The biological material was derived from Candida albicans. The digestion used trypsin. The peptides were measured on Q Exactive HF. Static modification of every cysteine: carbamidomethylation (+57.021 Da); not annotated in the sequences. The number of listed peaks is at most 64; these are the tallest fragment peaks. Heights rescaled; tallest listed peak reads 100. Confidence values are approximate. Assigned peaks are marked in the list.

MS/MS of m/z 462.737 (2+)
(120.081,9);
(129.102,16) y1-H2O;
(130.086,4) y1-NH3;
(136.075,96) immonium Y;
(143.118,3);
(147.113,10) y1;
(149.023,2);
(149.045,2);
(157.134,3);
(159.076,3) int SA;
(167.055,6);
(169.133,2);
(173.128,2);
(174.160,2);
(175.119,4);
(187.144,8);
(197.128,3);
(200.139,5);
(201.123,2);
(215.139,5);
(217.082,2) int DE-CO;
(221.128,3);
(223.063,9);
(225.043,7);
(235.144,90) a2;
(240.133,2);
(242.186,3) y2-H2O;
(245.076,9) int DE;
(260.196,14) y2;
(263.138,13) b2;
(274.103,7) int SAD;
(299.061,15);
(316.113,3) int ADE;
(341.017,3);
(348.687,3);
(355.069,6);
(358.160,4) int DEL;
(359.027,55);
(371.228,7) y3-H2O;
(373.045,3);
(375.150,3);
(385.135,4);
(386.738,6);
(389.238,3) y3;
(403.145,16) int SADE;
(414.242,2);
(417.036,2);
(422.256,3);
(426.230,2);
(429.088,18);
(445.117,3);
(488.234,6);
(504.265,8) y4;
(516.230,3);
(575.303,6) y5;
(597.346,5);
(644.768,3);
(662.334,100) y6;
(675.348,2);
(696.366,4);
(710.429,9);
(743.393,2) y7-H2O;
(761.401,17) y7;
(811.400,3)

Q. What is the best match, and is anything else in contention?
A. YVSADELK
Confidence: 99%

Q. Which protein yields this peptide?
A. Isopentenyl-diphosphate delta-isomerase (IDI1, A0A1D8PLI2), residues 233 to 240.